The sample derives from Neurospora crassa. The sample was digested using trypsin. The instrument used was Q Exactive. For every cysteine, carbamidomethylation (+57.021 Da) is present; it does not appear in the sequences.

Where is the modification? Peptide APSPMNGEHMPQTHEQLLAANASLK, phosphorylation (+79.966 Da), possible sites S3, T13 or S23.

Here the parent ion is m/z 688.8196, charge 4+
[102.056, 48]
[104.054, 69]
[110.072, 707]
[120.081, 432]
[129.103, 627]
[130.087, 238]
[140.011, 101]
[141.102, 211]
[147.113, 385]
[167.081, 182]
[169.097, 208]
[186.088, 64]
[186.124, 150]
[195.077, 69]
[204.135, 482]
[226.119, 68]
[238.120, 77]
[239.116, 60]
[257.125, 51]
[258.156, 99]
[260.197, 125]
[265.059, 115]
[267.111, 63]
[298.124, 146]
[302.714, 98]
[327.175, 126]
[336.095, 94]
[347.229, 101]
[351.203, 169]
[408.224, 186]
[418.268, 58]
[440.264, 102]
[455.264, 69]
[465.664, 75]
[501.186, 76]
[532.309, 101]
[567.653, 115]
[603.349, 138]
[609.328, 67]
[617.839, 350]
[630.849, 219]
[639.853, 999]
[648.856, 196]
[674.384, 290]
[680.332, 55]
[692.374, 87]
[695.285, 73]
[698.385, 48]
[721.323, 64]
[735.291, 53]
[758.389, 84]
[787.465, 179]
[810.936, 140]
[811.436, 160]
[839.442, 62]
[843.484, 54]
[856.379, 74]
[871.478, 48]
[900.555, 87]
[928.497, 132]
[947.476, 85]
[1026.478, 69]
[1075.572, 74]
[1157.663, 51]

Looking at b3 at 336.095, b9^2 at 501.186 and y15^2 at 810.936, the match is with S3, not with T13. y7 at 674.384, y8 at 787.465 and y15^2 at 810.936 can be matched with the modification on S3, but not with it on S23. So it is S3: APS(ph)PMNGEHMPQTHEQLLAANASLK.

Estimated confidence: 99%
Peak identities: y1 +K (147.113) | y2 +L (260.197) | y3 +S (347.229) | y4 +A (418.268) | y5 +N (532.309) | y6 +A (603.349) | y7 +A (674.384) | y8 +L (787.465) | y9 +L (900.555) | y11 +EQ (1157.663) | y13^2 +TH (698.385) | y15^2 +PQ (810.936) | b2 +AP (169.097) | b3 +S(ph) (336.095) | b9^2 (501.186) | y1-H2O (129.103) | y1-NH3 (130.087) | b3-H3PO4 (238.120) | b19-H3PO4^2 (1026.478) | a2 (141.102) | internal AAN (257.125) | internal PQTHEQ (721.323) | imm(E) (102.056) | imm(M) (104.054) | imm(H) (110.072) | y15^2 iso1 (811.436)